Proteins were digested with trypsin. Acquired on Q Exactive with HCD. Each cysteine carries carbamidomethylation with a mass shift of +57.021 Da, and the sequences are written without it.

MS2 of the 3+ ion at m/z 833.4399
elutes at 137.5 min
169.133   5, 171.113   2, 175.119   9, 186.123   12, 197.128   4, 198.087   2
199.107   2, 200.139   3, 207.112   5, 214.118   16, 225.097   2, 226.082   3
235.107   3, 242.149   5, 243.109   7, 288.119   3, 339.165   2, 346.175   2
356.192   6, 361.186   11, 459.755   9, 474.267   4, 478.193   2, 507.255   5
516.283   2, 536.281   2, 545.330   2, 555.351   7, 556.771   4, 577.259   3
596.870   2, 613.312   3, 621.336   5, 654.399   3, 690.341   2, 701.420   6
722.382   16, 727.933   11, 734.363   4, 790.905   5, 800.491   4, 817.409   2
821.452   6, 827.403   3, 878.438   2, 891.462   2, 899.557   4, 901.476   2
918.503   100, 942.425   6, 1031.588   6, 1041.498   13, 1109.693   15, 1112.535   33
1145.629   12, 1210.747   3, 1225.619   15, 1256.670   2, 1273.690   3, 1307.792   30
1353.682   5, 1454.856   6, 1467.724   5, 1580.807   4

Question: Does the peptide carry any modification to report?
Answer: Modifications to report: none.

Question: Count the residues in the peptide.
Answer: A total of 22 residues.

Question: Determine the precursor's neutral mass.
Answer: 2497.298 Da, calculated as (m/z − 1.00728) × 3.

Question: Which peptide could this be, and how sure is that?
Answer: AYDQVIHDVALQNLPVTFAIDR, probability 99%

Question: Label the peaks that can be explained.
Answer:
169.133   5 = internal PV-CO, 171.113   2 = internal VA, 175.119   9 = y1, 186.123   12 = none, 197.128   4 = internal PV, 198.087   2 = none
199.107   2 = none, 200.139   3 = none, 207.112   5 = a2, 214.118   16 = none, 225.097   2 = none, 226.082   3 = none
235.107   3 = b2, 242.149   5 = internal LQ, 243.109   7 = internal QN, 288.119   3 = none, 339.165   2 = none, 346.175   2 = none
356.192   6 = internal LQN, 361.186   11 = none, 459.755   9 = y8++, 474.267   4 = y4, 478.193   2 = b4, 507.255   5 = none
516.283   2 = internal PVTFA, 536.281   2 = none, 545.330   2 = none, 555.351   7 = none, 556.771   4 = b10++, 577.259   3 = b5
596.870   2 = none, 613.312   3 = b11++, 621.336   5 = y5, 654.399   3 = none, 690.341   2 = b6, 701.420   6 = none
722.382   16 = y6, 727.933   11 = none, 734.363   4 = b13++, 790.905   5 = b14++, 800.491   4 = none, 817.409   2 = none
821.452   6 = y7, 827.403   3 = b7, 878.438   2 = none, 891.462   2 = none, 899.557   4 = none, 901.476   2 = y8-NH3
918.503   100 = y8, 942.425   6 = b8, 1031.588   6 = y9, 1041.498   13 = b9, 1109.693   15 = none, 1112.535   33 = b10
1145.629   12 = y10, 1210.747   3 = none, 1225.619   15 = b11, 1256.670   2 = y11-NH3, 1273.690   3 = y11, 1307.792   30 = none
1353.682   5 = b12, 1454.856   6 = none, 1467.724   5 = b13, 1580.807   4 = b14

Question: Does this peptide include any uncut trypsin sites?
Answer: No.

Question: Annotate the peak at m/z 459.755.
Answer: mz=459.755; ion=y8++; description=the last 8 residues (PVTFAIDR), charge 2+